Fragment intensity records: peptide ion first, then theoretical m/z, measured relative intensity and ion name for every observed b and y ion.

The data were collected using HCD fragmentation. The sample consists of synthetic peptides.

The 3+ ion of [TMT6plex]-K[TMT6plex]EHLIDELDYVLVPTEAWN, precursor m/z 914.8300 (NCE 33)
133.0608 | 20 <y1>
319.1401 | 120 <y2>
390.1772 | 10 <y3>
427.2684 | 20 <b3++>
483.8105 | 40 <b4++>
519.2198 | 10 <y4>
540.3525 | 60 <b5++>
587.4281 | 10 <b1>
597.8660 | 200 <b6++>
662.3873 | 120 <b7++>
716.4707 | 20 <b2>
717.3203 | 230 <y6>
718.9293 | 110 <b8++>
776.4427 | 880 <b9++>
816.3887 | 20 <y7>
853.5296 | 10 <b3>
857.9744 | 930 <b10++>
907.5087 | 1000 <b11++>
964.0507 | 590 <b12++>
966.6136 | 10 <b4>
1013.5849 | 130 <b13++>
1194.7247 | 10 <b6>

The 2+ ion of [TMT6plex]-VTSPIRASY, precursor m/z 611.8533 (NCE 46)
182.0812 | 160 <y1>
269.1132 | 60 <y2>
329.2386 | 250 <b1>
430.2863 | 250 <b2>
442.2818 | 70 <b6++>
496.2514 | 50 <y4>
517.3184 | 1000 <b3>
521.3163 | 20 <b8++>
609.3355 | 30 <y5>
614.3711 | 30 <b4>
706.3882 | 100 <y6>
727.4551 | 130 <b5>
793.4203 | 70 <y7>
894.4680 | 100 <y8>

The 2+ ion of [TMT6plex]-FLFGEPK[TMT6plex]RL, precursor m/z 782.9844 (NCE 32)
371.7605 | 110 <y4++>
377.2386 | 660 <b1>
490.3227 | 500 <b2>
538.3267 | 60 <y7++>
637.3911 | 320 <b3>
694.4125 | 90 <b4>
717.4371 | 860 <b8++>
742.5137 | 1000 <y4>
823.4551 | 770 <b5>
871.5563 | 100 <y5>
928.5778 | 370 <y6>
1075.6461 | 510 <y7>
1188.7302 | 370 <y8>

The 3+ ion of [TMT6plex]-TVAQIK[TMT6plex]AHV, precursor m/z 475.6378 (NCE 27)
255.1452 | 250 <y2>
326.1823 | 100 <y3>
331.2179 | 10 <b1>
342.2237 | 30 <y4++>
398.7657 | 30 <y5++>
430.2863 | 50 <b2>
498.3136 | 10 <y7++>
501.3234 | 90 <b3>
550.3656 | 540 <b6++>
585.8842 | 1000 <b7++>
629.3820 | 130 <b4>
654.4136 | 30 <b8++>
683.4402 | 40 <y4>
742.4661 | 10 <b5>
796.5242 | 10 <y5>

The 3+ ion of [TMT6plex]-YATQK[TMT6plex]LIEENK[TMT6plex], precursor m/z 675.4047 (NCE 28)
376.2757 | 140 <y1>
393.2336 | 220 <b1>
464.2707 | 130 <b2>
490.3187 | 250 <y2>
525.8210 | 370 <b5++>
582.3631 | 830 <b6++>
619.3613 | 300 <y3>
638.9051 | 1000 <b7++>
666.4186 | 170 <y7++>
703.4264 | 570 <b8++>
730.4479 | 130 <y8++>
748.4039 | 490 <y4>
767.9477 | 350 <b9++>
780.9717 | 200 <y9++>
816.4902 | 350 <y10++>
824.9692 | 150 <b10++>
861.4879 | 200 <y5>
974.5720 | 110 <y6>

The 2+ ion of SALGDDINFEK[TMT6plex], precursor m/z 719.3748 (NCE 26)
159.0764 | 60 <b2>
376.2757 | 410 <y1>
444.2089 | 60 <b5>
505.3183 | 480 <y2>
559.2358 | 230 <b6>
583.7982 | 70 <y8++>
640.3402 | 550 <y9++>
652.3867 | 560 <y3>
766.4297 | 1000 <y4>
786.3629 | 60 <b8>
879.5137 | 220 <y5>
994.5406 | 200 <y6>
1109.5676 | 100 <y7>
1166.5891 | 350 <y8>

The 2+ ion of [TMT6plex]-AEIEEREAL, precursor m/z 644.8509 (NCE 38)
132.1019 | 170 <y1>
203.1390 | 80 <y2>
301.2073 | 230 <b1>
430.2499 | 580 <b2>
479.2638 | 410 <b6++>
488.2827 | 380 <y4>
543.3340 | 540 <b3>
543.7851 | 260 <b7++>
579.3036 | 240 <b8++>
617.3253 | 650 <y5>
672.3766 | 1000 <b4>
746.3679 | 110 <y6>
801.4192 | 420 <b5>
859.4520 | 210 <y7>
988.4946 | 180 <y8>

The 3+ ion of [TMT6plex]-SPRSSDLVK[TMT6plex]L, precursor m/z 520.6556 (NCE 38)
132.1019 | 20 <y1>
285.6817 | 100 <b3++>
317.2022 | 80 <b1>
329.1977 | 20 <b4++>
372.7137 | 20 <b5++>
430.2272 | 1000 <b6++>
486.7692 | 70 <b7++>
489.3598 | 320 <y2>
536.3034 | 50 <b8++>
588.4282 | 210 <y3>
622.3822 | 60 <y9++>
701.5123 | 250 <y4>
816.5392 | 20 <y5>
859.4471 | 40 <b6>
903.5712 | 20 <y6>
972.5312 | 20 <b7>
990.6033 | 30 <y7>
1071.5996 | 30 <b8>

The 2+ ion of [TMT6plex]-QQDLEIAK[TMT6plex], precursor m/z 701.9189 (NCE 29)
358.2288 | 380 <b1>
376.2757 | 300 <y1>
447.3128 | 290 <y2>
486.2874 | 190 <b2>
560.3969 | 320 <y3>
601.3143 | 1000 <b3>
689.4395 | 220 <y4>
714.3984 | 200 <b4>
802.5236 | 740 <y5>
843.4410 | 350 <b5>
917.5505 | 200 <y6>
956.5250 | 190 <b6>
1027.5621 | 210 <b7>
1045.6091 | 290 <y7>

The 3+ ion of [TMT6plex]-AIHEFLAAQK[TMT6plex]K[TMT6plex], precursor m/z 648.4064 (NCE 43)
276.1788 | 200 <b3++>
301.2073 | 1000 <b1>
340.7001 | 170 <b4++>
376.2757 | 250 <y1>
414.2343 | 40 <b5++>
414.2914 | 760 <b2>
431.2997 | 20 <y3++>
466.8183 | 10 <y4++>
502.3369 | 20 <y5++>
551.3503 | 320 <b3>
558.8789 | 10 <y6++>
632.4131 | 10 <y7++>
680.3929 | 290 <b4>
733.5336 | 50 <y2>
827.4613 | 130 <b5>
861.5922 | 30 <y3>
932.6293 | 40 <y4>
940.5453 | 80 <b6>
1003.6664 | 40 <y5>
1011.5825 | 40 <b7>
1082.6196 | 10 <b8>
1263.8190 | 10 <y7>

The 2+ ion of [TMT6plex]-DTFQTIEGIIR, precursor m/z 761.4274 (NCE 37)
175.1190 | 990 <y1>
288.2030 | 120 <y2>
345.1971 | 670 <b1>
401.2871 | 40 <y3>
446.2448 | 320 <b2>
458.3085 | 980 <y4>
587.3511 | 140 <y5>
593.3132 | 400 <b3>
700.4352 | 210 <y6>
721.3718 | 670 <b4>
801.4828 | 330 <y7>
822.4195 | 910 <b5>
929.5414 | 360 <y8>
935.5035 | 380 <b6>
1064.5461 | 570 <b7>
1076.6099 | 400 <y9>
1121.5676 | 1000 <b8>
1177.6576 | 1000 <y10>
1234.6517 | 340 <b9>
1347.7357 | 290 <b10>